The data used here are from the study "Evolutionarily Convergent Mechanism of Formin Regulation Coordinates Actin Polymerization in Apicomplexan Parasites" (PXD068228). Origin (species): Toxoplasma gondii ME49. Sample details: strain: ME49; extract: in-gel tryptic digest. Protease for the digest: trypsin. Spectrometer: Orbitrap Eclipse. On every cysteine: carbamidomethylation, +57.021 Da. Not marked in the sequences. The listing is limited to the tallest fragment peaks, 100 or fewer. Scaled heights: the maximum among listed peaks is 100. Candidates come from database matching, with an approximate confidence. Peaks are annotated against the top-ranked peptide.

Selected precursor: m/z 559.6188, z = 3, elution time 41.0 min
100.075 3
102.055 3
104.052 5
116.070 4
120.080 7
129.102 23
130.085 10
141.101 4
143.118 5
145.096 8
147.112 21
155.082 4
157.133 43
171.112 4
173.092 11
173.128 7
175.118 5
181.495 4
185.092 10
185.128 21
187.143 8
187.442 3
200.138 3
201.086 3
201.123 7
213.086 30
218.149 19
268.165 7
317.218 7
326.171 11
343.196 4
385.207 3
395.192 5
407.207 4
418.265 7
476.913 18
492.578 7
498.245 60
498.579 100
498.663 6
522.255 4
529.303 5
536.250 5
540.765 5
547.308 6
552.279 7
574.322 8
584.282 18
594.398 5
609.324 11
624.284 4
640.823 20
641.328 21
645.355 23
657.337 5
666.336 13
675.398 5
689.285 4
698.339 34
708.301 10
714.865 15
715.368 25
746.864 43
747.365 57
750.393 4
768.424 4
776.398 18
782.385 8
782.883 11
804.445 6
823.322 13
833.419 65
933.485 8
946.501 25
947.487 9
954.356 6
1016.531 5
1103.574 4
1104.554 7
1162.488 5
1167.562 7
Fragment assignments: 147.112 -> y1 +K | 218.149 -> y2 +A | 418.265 -> y4 +SI | 547.308 -> y5 +E | 675.398 -> y6 +K | 804.445 -> y7 +E | 933.485 -> y8 +E | 540.765 -> y9++ +M[+15.9949] | 1167.562 -> y10 +S | 584.282 -> y10++ | 640.823 -> y11++ +L | 698.339 -> y12++ +D | 746.864 -> y13++ +P | 498.245 -> y13+++ | 782.385 -> y14++ +A | 185.128 -> b2 +IA | 129.102 -> y1-H2O | 130.085 -> y1-NH3 | 200.138 -> y2-H2O | 201.123 -> y2-NH3 | 529.303 -> y5-H2O | 1016.531 -> y9-CH4SO | 552.279 -> y10-CH4SO++ | 666.336 -> y12-CH4SO++ | 714.865 -> y13-CH4SO++ | 157.133 -> a2 | 326.171 -> internal-PDL | 689.285 -> internal-PDLSM[+15.9949]E | 102.055 -> imm. E | 104.052 -> imm. M | 498.579 -> y13+++ isotope | 641.328 -> y11++ isotope | 715.368 -> y13-CH4SO++ isotope | 747.365 -> y13++ isotope | 782.883 -> y14++ isotope
Top hit: IAPDLSM[+15.9949]EEKESIAK (0.99)
Share of listed intensity explained: 61%
Bonds covered: 13 of 14
Precursor neutral mass: 1675.835 Da
Residues whose order the peaks leave open: S12-I13